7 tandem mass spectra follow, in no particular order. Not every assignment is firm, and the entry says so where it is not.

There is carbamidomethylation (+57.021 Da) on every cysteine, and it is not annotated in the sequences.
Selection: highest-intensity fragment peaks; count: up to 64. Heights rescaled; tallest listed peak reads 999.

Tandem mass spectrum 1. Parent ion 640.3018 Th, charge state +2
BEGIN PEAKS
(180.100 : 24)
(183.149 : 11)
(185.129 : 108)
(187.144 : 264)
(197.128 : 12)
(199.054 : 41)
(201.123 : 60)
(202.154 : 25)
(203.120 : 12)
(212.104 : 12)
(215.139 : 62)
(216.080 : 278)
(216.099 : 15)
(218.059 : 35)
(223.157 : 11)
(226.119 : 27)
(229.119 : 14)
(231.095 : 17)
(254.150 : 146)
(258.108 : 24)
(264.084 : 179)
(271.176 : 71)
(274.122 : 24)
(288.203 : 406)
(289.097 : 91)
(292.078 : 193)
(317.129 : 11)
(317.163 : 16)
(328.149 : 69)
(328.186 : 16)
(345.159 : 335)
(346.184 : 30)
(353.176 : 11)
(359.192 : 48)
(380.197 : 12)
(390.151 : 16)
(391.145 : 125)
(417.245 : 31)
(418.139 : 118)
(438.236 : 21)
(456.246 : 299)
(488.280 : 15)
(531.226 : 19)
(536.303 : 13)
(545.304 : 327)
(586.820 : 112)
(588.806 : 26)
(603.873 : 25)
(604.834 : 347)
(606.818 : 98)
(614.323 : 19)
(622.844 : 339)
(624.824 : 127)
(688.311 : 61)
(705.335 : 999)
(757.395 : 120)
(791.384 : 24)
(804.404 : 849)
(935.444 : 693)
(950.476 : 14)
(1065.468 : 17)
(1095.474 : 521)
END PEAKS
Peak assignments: 705.335 [y_6] | 804.404 [y_7] | 935.444 [y_8] | 1095.474 [y_9] | 288.203 [y_2] | 345.159 [b_3] | 545.304 [y_5] | 292.078 [int. CM] | 264.084 [int. CM-CO] | 391.145 [int. CMV] | 418.139 [int. CGAE] | 185.129 [b_2] | 289.097 [int. CGA] | 271.176 [y_2-NH3] | 688.311 [y_6-NH3] | 218.059 [int. CG] | 417.245 [y_3] | 258.108 [int. GAE] | 274.122 [int. LC] | 317.163 [a_3] | 488.280 [y_4] | 317.129 [int. VCG]
Candidates: {"ALCMVCGAEIR": 0.99}

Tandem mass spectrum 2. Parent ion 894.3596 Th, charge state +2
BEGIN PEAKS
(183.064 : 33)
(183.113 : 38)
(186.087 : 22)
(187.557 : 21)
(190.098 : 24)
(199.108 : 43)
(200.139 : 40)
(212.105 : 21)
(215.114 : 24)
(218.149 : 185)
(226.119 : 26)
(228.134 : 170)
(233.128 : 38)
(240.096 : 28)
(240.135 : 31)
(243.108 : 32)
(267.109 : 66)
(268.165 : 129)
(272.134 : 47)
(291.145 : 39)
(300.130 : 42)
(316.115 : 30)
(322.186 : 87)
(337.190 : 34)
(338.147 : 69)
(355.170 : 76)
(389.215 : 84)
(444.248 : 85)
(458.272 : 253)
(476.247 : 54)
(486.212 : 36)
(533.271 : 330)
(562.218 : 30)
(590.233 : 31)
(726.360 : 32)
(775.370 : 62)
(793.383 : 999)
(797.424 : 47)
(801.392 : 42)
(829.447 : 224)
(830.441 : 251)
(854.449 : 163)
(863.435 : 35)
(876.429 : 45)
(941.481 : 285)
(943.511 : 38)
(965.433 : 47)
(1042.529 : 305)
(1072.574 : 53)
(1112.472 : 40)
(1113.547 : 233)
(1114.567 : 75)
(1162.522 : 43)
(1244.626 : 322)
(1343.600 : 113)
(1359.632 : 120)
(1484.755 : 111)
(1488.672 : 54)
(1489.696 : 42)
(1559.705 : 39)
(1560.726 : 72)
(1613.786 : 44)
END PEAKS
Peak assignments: 793.383 [y_8] | 533.271 [y_6] | 389.215 [y_4] | 775.370 [y_8-H2O] | 476.247 [y_5] | 965.433 [y_10] | 1162.522 [y_12-CH4SO] | 1112.472 [y_11] | 243.108 [int. GGQ] | 562.218 [b_7] | 186.087 [int. GGA]
Candidates: {"MGGGGAMNM(ox)GDPYGSGGQK": 0.90}

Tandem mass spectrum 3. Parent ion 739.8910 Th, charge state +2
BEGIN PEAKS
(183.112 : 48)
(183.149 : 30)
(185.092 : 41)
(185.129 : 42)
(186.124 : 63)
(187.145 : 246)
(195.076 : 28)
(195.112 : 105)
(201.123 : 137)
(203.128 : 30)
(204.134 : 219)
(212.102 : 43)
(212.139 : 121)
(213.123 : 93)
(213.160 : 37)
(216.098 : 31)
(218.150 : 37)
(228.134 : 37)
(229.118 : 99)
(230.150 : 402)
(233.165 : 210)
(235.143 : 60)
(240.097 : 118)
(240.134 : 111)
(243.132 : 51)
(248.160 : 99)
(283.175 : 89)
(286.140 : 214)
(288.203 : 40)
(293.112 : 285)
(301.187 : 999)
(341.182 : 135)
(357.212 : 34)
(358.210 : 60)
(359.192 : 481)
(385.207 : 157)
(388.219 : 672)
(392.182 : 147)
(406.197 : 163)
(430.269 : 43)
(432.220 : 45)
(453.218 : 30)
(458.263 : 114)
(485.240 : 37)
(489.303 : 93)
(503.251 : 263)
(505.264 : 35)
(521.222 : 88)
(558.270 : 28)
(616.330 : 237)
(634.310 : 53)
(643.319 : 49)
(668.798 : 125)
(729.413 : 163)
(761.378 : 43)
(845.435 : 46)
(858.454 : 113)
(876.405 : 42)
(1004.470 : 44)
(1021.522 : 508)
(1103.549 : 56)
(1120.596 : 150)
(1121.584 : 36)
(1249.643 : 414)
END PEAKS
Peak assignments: 301.187 [y_3] | 388.219 [y_4] | 1021.522 [y_9] | 359.192 [b_3] | 1249.643 [y_11] | 230.150 [b_2] | 293.112 [int. YE] | 503.251 [y_5] | 616.330 [y_6] | 204.134 [y_2] | 729.413 [y_7] | 406.197 [int. YEL] | 1120.596 [y_10] | 392.182 [int. EVY] | 201.123 [int. EV-CO] | 341.182 [b_3-H2O] | 212.139 [b_2-H2O] | 458.263 [b_4] | 858.454 [y_8] | 229.118 [int. EV] | 213.123 [b_2-NH3] | 283.175 [y_3-H2O] | 521.222 [int. EVYE] | 186.124 [y_2-H2O] | 1103.549 [y_10-NH3] | 243.132 [int. EL] | 845.435 [b_7-H2O] | 430.269 [a_4] | 185.092 [int. SP] | 485.240 [y_5-H2O] | 505.264 [int. VYEL] | 357.212 [int. KEV]
Candidates: {"TKEVYELLDSPGK": 0.99}

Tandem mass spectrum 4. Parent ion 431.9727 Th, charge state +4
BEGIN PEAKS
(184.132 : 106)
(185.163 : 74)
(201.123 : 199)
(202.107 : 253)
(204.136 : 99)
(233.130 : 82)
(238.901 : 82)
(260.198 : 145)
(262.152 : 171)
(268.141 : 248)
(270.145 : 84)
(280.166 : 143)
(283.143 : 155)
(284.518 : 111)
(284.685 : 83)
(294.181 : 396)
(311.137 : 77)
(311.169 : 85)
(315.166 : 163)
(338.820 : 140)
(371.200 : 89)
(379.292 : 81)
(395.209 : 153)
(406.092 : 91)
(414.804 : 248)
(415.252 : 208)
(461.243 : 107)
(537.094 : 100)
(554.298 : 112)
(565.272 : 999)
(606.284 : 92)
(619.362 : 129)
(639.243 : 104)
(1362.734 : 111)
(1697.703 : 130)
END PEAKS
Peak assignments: 565.272 [b_5] | 294.181 [y_2] | 268.141 [b_2] | 283.143 [b_5++] | 554.298 [y_4] | 461.243 [b_8++]
Candidates: {"(pyro)-QRPAEIKDYSPYFK": 0.90}

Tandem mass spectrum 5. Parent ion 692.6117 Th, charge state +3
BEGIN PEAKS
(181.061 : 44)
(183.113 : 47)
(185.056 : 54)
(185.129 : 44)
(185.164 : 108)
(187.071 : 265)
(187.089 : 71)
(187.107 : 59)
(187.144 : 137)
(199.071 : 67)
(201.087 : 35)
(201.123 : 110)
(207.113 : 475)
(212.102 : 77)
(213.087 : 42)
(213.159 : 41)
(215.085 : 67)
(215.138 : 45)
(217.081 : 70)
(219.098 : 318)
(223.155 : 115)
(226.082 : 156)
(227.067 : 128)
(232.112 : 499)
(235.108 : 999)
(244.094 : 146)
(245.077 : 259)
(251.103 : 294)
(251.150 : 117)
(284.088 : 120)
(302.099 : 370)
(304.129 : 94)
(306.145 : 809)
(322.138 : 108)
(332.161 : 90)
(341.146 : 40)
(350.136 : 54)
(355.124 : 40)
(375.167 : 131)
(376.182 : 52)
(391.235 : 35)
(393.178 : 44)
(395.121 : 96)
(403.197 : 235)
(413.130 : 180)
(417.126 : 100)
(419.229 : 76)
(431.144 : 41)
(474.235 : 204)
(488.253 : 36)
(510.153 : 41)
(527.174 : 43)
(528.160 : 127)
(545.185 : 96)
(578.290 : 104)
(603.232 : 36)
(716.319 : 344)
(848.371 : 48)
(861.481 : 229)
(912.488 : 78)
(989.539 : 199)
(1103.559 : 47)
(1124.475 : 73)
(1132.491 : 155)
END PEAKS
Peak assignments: 235.108 [b_2] | 306.145 [b_3] | 207.113 [a_2] | 302.099 [int. DGE] | 219.098 [y_2] | 1132.491 [b_11-H2O] | 284.088 [int. DGE-H2O] | 417.126 [int. DGED] | 419.229 [b_4] | 350.136 [int. DYA] | 431.144 [int. GEDE] | 488.253 [b_5-H2O] | 391.235 [a_4] | 201.087 [y_2-H2O]
Candidates: {"YAALSVDGEDENEGEDYAE": 0.60, "other": 0.40}

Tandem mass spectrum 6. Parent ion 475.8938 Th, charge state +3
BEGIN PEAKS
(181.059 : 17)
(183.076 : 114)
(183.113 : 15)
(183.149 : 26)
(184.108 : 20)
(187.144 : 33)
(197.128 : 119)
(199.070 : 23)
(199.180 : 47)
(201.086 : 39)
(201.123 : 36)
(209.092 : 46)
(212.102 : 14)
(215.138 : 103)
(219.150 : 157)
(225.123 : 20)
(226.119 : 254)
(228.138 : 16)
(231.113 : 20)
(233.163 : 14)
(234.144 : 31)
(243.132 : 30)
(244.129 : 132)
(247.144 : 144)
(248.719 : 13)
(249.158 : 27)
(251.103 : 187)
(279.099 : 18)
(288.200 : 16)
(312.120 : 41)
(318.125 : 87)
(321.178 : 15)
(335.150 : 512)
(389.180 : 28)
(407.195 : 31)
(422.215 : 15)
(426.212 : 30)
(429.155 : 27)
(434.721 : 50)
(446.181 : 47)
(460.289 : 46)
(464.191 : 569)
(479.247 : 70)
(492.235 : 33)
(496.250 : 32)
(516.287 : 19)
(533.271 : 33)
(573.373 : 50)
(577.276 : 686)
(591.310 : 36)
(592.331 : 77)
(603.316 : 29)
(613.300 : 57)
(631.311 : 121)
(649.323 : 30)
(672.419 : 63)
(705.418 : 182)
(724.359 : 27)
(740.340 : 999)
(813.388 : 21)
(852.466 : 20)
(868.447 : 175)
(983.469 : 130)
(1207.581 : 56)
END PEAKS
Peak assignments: 740.340 [y_5] | 577.276 [y_4] | 464.191 [y_3] | 335.150 [y_2] | 868.447 [y_6] | 244.129 [int. DK] | 983.469 [y_7] | 183.076 [b_2-H2O] | 215.138 [int. EL-CO] | 318.125 [y_2-NH3] | 613.300 [y_9++] | 1207.581 [y_9-H2O] | 434.721 [y_6++] | 446.181 [y_3-H2O] | 312.120 [b_3-H2O] | 201.086 [b_2] | 492.235 [y_7++] | 407.195 [int. DKY] | 243.132 [int. EL] | 426.212 [y_6-NH3++] | 225.123 [int. EL-H2O]
Candidates: {"EAELDKYLECR": 0.99}

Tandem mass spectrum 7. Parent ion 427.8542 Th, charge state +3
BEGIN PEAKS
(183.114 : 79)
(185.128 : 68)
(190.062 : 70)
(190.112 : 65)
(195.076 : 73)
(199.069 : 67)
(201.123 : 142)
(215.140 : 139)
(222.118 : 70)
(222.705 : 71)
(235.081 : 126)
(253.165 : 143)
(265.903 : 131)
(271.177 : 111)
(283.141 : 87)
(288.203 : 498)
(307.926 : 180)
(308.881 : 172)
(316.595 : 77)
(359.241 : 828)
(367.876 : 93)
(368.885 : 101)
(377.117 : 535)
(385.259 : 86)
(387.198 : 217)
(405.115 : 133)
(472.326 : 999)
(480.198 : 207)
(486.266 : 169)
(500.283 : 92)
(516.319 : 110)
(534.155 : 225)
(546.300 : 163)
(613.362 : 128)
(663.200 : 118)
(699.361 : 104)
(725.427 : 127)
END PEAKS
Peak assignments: 288.203 [y_2] | 271.177 [y_2-NH3] | 199.069 [b_2]
Candidates: {"(pyro)-QSRDCFGCLR": 0.60, "other": 0.40}

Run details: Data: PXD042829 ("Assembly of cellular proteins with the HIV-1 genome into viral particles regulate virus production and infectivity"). Sample origin: Homo sapiens. The enzyme used for digestion was trypsin. The mass spectrometer was Q Exactive. Multiply charged fragments may be listed at their singly charged m/z, since the data were charge-deconvoluted.